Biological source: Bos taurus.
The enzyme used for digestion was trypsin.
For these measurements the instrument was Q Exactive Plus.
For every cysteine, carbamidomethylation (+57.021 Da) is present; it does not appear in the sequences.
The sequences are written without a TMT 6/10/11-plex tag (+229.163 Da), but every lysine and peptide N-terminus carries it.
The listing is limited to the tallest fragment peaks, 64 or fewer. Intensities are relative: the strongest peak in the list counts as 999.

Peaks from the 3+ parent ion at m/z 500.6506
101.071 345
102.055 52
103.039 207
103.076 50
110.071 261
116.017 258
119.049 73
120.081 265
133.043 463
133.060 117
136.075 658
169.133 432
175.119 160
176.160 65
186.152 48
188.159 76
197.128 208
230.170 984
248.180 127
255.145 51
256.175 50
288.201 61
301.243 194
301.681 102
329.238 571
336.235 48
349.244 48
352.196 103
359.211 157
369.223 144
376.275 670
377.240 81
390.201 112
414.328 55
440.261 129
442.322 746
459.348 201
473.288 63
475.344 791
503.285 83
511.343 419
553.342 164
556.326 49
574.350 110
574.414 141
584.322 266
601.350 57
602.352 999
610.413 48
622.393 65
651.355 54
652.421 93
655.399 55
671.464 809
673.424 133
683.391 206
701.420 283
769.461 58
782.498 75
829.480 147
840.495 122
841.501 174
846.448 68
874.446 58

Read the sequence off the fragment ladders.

At charge 3+, a precursor m/z of 500.6506 gives a neutral mass of 1498.930 Da.

y-ion series, C-terminus onward, starting at 19.018 (water plus a proton):
y1 376.275: +357.257 = K(+229.16)
y2 475.344: +99.069 = V
y3 574.414: +99.070 = V
y4 671.464: +97.050 = P
Subtract the last y ion from the whole peptide (MH+): 828.47 = an unassigned stretch

Reading from the N-terminal end, the b series starts at a proton (1.007):
b1 329.238: +328.231 = V with the terminal +229.16
b2 442.322: +113.084 = L/I
b3 602.352: +160.030 = C(+57.02)
b4 701.420: +99.068 = V
b5 829.480: +128.060 = Q

The matched peptide reads VICVQPVVK and has a calculated mass of 1498.931 Da. These steps cannot tell L from I.

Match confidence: firm, 99%
What each peak is: 101.071: imm(Q), 133.043: imm(C(cam)), 169.133: int PV-CO, 197.128: int PV, 230.170: cleaved tag, 301.243: a1, 329.238: b1, 336.235: y4^2+, 376.275: y1, 414.328: a2, 442.322: b2, 475.344: y2, 574.414: y3, 602.352: b3, 671.464: y4, 673.424: a4, 701.420: b4, 782.498: y5-NH3, 829.480: b5